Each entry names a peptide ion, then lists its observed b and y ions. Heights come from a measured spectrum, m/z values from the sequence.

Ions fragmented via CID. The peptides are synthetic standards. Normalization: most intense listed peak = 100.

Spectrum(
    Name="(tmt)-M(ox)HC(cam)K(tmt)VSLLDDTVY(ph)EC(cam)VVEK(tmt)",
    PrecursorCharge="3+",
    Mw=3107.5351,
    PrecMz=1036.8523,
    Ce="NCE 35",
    mzs=[376.2757,377.2056,496.7679,505.3183,514.2645,516.2802,565.8144,604.3867,609.3304,618.2827,665.8724,667.8169,674.2952,703.4551,718.3407,722.4144,775.8542,779.9279,833.3677,837.4414,863.4858,887.9652,889.9097,937.4995,946.4517,989.9677,992.5284,1059.0143,1123.5355,1130.6215,1203.5509,1217.6536,1218.1309,1235.5581,1253.0851,1298.1462,1302.6193,1330.7375,1334.6265,1367.1406,1435.6742,1443.8217,1550.7010,1558.8486,1665.7280,1673.8755,1778.8121,1891.8961,1978.9282],
    intensities=[37,8,1,31,4,4,11,35,9,5,17,4,10,16,19,18,3,76,8,100,50,35,8,52,7,21,51,6,16,6,14,3,6,30,9,6,10,5,17,24,48,8,31,5,10,3,4,2,2],
    label=["y1","b1","y6^2","y2","b2","b4^2","b5^2","y3","b6^2","y7^2","b7^2","y8^2","b3","y4","y9^2","b8^2","y10^2","b9^2","y11^2","b10^2","y5","b11^2","y12^2","b12^2","y13^2","y14^2","y6","b13^2","b14^2","b5","b15^2","b6","y16^2","y7","b16^2","y17^2","b17^2","b7","y8","b18^2","y9","b8","y10","b9","y11","b10","y12","y13","y14"]
)

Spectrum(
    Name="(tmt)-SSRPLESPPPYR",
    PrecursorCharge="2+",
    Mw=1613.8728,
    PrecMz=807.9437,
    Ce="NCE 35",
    mzs=[317.2022,404.2343,435.2350,450.2610,479.7533,493.7770,528.2797,532.2878,542.3034,560.3354,590.8298,606.3302,629.3406,639.3562,649.8462,657.3881,716.3726,720.8879,770.4722,845.4152,899.5148,958.4993,986.5468,1055.5520,1083.5996,1180.6523,1440.7684],
    intensities=[3,3,3,1,2,3,1,9,7,24,21,5,45,9,6,2,100,23,9,2,95,10,32,62,3,2,20],
    label=["b1","b2","y3","b6^2","y8^2","b7^2","y9^2","y4","b8^2","b3","b9^2","y10^2","y5","b10^2","y11^2","b4","y6","b11^2","b5","y7","b6","y8","b7","y9","b8","b9","b11"]
)

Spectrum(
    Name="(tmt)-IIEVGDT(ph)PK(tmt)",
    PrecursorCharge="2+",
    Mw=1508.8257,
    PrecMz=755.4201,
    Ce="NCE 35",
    mzs=[343.2543,376.2757,456.3383,473.3285,585.3809,654.3425,684.4493,741.4708,826.3909,856.4977,925.4594,1037.5117,1167.5859],
    intensities=[4,7,3,100,9,6,13,4,3,21,3,5,2],
    label=["b1","y1","b2","y2","b3","y3","b4","b5","y5","b6","y6","b7","y8"]
)

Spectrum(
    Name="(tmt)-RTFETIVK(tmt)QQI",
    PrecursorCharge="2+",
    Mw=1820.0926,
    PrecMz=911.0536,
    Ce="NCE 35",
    mzs=[386.2713,487.3190,529.8422,634.3874,717.4477,718.4215,745.4769,763.4300,781.4769,844.5453,845.5062,864.4777,957.6295,977.5618,1058.6771,1076.6301,1187.7197,1334.7881,1433.8881,1435.8358,1561.9467],
    intensities=[5,1,1,5,33,2,25,27,49,25,100,6,5,9,28,14,2,7,2,13,1],
    label=["b1","b2","y7^2","b3","b8^2","y10^2","y4","b4","b9^2","y5","b10^2","b5","y6","b6","y7","b7","y8","y9","b8","y10","b9"]
)

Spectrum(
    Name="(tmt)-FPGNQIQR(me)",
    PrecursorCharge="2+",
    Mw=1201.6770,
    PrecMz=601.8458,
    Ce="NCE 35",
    mzs=[189.1346,377.2386,413.7301,430.2773,531.3129,558.3358,645.3558,672.3787,729.4002,773.4144,826.4530,886.4984,1014.5570],
    intensities=[4,44,3,1,3,1,3,2,3,12,100,10,16],
    label=["y1","b1","y7^2","y3","b3","y4","b4","y5","y6","b5","y7","b6","b7"]
)

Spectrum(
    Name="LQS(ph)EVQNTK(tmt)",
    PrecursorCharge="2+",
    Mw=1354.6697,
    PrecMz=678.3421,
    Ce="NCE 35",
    mzs=[242.1499,360.2161,376.2757,409.1483,474.2716,477.3234,538.1909,557.7708,591.3663,621.8000,637.2593,719.4249,765.3179,818.4933,879.3608,947.5359,980.4084,1114.5343],
    intensities=[14,6,61,7,11,54,12,5,90,34,43,100,25,62,9,17,13,26],
    label=["b2","y4^2","y1","b3","y6^2","y2","b4","y7^2","y3","y8^2","b5","y4","b6","y5","b7","y6","b8","y7"]
)

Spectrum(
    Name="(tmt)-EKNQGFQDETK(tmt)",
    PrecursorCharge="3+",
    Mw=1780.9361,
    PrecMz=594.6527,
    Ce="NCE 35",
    mzs=[244.1575,303.6866,365.2083,376.2757,393.7190,425.2294,467.2532,477.3234,487.3078,498.7636,527.2744,531.2825,601.3507,606.3660,648.3251,653.3173,703.8411,712.3726,721.3929,729.4092,786.4307,849.4515,933.4991,996.5200,1053.5414],
    intensities=[6,3,6,71,6,19,42,97,23,19,13,74,10,48,10,39,39,6,100,23,16,39,19,3,6],
    label=["b2^2","y3^2","b4^2","y1","b5^2","y5^2","b6^2","y2","b2","y6^2","y7^2","b7^2","b3","y3","y9^2","b9^2","b10^2","y10^2","y4","b4","b5","y5","b6","y6","y7"]
)

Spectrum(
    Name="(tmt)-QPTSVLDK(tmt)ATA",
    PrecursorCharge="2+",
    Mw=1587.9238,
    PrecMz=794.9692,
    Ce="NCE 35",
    mzs=[358.2288,455.2816,473.7922,556.3292,616.3584,619.3976,643.3613,664.4030,699.9215,734.4246,742.4297,750.4453,847.5087,855.5137,946.5771,970.5406,1033.6091,1134.6567,1231.7096],
    intensities=[49,1,1,4,4,67,5,28,38,10,7,30,9,5,5,65,7,3,100],
    label=["b1","b2","y7^2","b3","y10^2","y4","b4","b8^2","b9^2","y5","b5","b10^2","y6","b6","y7","b7","y8","y9","y10"]
)

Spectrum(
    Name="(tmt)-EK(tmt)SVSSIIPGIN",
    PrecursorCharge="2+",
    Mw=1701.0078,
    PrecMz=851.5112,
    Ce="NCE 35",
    mzs=[359.2128,400.2191,513.3031,538.8212,595.3633,626.3872,651.9053,700.4317,713.4192,716.4707,728.9424,785.4844,800.4512,803.5027,902.5712,989.6031,1076.6353,1189.7192,1302.8033],
    intensities=[1,31,9,8,30,1,100,5,2,4,24,52,7,6,5,3,2,14,93],
    label=["b1","y4","y5","b6^2","b7^2","y6","b8^2","b9^2","y7","b2","b10^2","b11^2","y8","b3","b4","b5","b6","b7","b8"]
)